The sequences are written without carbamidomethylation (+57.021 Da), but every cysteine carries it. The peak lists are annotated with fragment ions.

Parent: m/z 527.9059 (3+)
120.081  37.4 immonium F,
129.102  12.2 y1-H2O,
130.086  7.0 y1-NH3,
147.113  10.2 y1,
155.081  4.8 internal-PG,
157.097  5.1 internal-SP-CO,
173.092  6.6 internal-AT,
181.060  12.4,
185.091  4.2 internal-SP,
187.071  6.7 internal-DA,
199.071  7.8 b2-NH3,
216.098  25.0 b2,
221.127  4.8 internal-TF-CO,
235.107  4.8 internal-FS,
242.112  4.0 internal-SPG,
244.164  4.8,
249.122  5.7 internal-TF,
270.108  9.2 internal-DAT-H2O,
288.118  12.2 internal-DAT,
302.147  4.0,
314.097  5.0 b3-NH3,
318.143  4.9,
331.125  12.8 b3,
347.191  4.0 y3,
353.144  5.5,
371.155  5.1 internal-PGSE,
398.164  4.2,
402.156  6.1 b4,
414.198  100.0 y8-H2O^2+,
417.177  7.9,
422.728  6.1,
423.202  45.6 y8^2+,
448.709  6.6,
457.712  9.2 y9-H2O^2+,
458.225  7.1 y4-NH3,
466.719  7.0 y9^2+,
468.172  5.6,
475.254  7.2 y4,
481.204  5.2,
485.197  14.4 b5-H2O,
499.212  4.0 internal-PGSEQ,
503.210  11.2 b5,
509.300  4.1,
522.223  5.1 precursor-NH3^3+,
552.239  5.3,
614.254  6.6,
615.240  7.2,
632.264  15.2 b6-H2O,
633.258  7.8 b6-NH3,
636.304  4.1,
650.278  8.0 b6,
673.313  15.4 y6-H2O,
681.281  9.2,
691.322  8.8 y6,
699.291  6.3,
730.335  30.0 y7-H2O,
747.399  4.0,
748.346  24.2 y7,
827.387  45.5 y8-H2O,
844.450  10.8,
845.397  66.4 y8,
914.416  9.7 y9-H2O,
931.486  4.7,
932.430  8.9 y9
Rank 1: SQDATFSPGSEQAEK
Confidence in the match: 99%
PTMs: none
Precursor error: +0.3 ppm
Share of listed intensity explained: 83%
Protein: Zinc finger C3HC-type protein 1 (ZC3HC1, Q86WB0)
Protein positions: 329-343
Organism: Homo sapiens
Precursor neutral mass: 1580.696 Da
Order taken from the database: S1-Q2, S10-E11, A13-E14

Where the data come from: Taxon: Homo sapiens. The proteins were cleaved with trypsin. Which fragmentation method? HCD.